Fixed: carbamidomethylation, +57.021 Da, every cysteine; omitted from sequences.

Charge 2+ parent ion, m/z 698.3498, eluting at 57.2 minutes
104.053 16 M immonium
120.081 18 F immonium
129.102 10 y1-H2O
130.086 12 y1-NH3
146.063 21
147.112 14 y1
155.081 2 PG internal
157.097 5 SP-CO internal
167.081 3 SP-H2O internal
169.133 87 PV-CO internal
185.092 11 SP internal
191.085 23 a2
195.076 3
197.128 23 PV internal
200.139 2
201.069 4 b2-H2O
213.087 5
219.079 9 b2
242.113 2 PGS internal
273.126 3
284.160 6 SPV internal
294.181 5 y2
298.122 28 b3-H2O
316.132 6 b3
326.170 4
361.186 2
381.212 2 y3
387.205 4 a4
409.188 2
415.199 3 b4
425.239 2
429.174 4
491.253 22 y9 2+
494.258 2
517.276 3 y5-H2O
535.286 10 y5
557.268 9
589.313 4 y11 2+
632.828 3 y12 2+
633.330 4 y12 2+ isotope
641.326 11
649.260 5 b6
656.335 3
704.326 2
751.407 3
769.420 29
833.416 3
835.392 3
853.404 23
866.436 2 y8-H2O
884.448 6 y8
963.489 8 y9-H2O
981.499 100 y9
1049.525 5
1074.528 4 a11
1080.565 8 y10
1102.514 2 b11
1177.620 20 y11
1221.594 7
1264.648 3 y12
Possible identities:
1. MSPVPDLVPGSFK with a sodium ion in place of a proton (+21.982 Da); the site is not settled, 90%
Neutral mass: 1394.685 Da

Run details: The analysed material came from Mus musculus. Protein cleavage by trypsin. The spectra were recorded on Q Exactive.